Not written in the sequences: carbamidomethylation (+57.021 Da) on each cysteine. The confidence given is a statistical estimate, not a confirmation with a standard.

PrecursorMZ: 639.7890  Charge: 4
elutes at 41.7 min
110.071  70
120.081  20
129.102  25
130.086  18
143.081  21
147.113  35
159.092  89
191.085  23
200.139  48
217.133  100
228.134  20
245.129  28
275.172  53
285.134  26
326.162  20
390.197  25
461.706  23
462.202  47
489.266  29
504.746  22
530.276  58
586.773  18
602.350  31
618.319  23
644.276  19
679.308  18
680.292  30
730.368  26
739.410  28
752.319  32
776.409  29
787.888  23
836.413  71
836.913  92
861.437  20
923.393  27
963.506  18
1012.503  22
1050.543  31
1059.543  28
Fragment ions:
110.071: imm(H)
120.081: imm(F)
129.102: y1-H2O
130.086: y1-NH3
147.113: y1
159.092: imm(W)
200.139: y2-H2O
275.172: y3
285.134: FH internal
390.197: y4
461.706: b7-H2O++
462.202: b11+++
489.266: y5
586.773: y11++
602.350: y6
644.276: y12++
679.308: b5-H2O
680.292: b5-NH3
739.410: y7
752.319: y14++
923.393: b7-NH3
1012.503: y10
Rank 1: QFHFHWGITDDCGSEHLVDGAK
Chance of being right: 90%
Molecular formula: C113H158N32O35S | Monoisotopic mass: 2555.1288 Da | Matched intensity: 53% | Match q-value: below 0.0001

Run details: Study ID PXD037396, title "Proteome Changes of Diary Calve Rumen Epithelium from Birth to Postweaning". Sampled organism(s): Bos taurus. The sample: strain: Holstein; material: rumen epithelium. Protease used: trypsin. Data were collected with HCD fragmentation on Q Exactive HF.